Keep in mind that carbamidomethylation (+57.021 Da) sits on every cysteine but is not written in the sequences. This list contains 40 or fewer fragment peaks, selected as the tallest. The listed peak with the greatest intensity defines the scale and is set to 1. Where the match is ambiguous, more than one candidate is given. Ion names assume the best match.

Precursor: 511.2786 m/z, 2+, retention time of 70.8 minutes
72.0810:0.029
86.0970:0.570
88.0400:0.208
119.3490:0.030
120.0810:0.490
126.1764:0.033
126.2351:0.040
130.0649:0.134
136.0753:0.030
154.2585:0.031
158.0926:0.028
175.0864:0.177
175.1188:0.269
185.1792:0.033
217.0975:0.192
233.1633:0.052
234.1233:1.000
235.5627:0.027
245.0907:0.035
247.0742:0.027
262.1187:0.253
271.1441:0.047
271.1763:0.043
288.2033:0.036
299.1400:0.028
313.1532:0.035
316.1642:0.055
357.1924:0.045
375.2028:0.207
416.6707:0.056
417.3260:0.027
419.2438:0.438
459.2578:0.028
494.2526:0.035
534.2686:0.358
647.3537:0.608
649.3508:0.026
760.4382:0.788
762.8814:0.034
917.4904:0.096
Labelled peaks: y1+ +R = 175.1188, y2+ +L = 288.2033, y3+ +M = 419.2438, y4+ +D = 534.2686, y5+ +I = 647.3537, y6+ +L = 760.4382, b2+ +NF = 262.1187, b3+ +L = 375.2028, y1-NH3+ = 158.0926, y2-NH3+ = 271.1763, b2-NH3+ = 245.0907, b3-H2O+ = 357.1924, a2+ = 234.1233, int(DM) = 247.0742, Imm-L/I = 86.0970, Imm-D = 88.0400, Imm-F = 120.0810
Possible identities: {"NFLIDMLR": 0.99}
Modifications: none | Monoisotopic mass: 1020.5426 Da | Precursor mass error: +0.0 ppm | Share of listed intensity explained: 81% | Backbone bonds with an ion: 6 of 7 | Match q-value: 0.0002 | Protein: Glycine N-methyltransferase (Gnmt, Q9VG42) | Observed mass: 1020.543 Da | Order not fixed by the main ion series: N1-F2

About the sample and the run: Species sampled: Drosophila melanogaster. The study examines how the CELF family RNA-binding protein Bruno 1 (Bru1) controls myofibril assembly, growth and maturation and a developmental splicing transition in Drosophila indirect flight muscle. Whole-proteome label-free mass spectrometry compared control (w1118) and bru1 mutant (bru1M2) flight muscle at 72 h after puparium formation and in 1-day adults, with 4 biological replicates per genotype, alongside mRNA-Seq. Proteins were subjected to digestion with trypsin. Spectra from Q Exactive HF, fragmentation method HCD.